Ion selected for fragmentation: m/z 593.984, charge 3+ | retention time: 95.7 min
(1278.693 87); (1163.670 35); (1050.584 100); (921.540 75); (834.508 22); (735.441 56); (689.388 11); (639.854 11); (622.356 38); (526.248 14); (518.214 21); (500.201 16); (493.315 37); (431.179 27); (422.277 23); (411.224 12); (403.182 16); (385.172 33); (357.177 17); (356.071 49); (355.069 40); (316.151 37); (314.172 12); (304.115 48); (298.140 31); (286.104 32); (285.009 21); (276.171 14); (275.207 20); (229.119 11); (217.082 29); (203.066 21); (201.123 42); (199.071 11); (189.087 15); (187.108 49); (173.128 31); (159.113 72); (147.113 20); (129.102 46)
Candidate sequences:
1. VSDTVDIESVLEAFKK, firm
Modified residues: none
Chemical formula: C79H130N18O28
Share of listed intensity explained: 85%
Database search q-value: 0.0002
Species: Clostridioides difficile
Measured neutral mass: 1778.930 Da
Fragment ions: 1050.584: y9, 1278.693: y11, 921.540: y8, 159.113: a2, 735.441: y6, 187.108: b2, 304.115: internal-SDT, 129.102: y1-H2O, 201.123: internal-TV, 622.356: y5, 316.151: internal-DTV, 493.315: y4, 1163.670: y10, 385.172: b4-H2O, 286.104: internal-SDT-H2O, 298.140: internal-DTV-H2O, 173.128: internal-TV-CO, 217.082: internal-DT, 431.179: internal-DTVD, 422.277: y3, 834.508: y7, 203.066: internal-SD, 275.207: y2, 147.113: y1, 403.182: b4, 189.087: internal-DT-CO, 276.171: internal-FK, 314.172: internal-LEA, 639.854: y11++, 229.119: internal-DI, 199.071: internal-DT-H2O, 689.388: y12++

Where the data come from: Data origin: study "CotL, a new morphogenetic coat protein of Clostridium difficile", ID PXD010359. The biological source of the sample is Clostridioides difficile 630. Experimental condition: strain: 630; material: spores; extract: total spore proteins, urea 8 M. Proteolysis: trypsin. Measured on Q Exactive HF (HCD).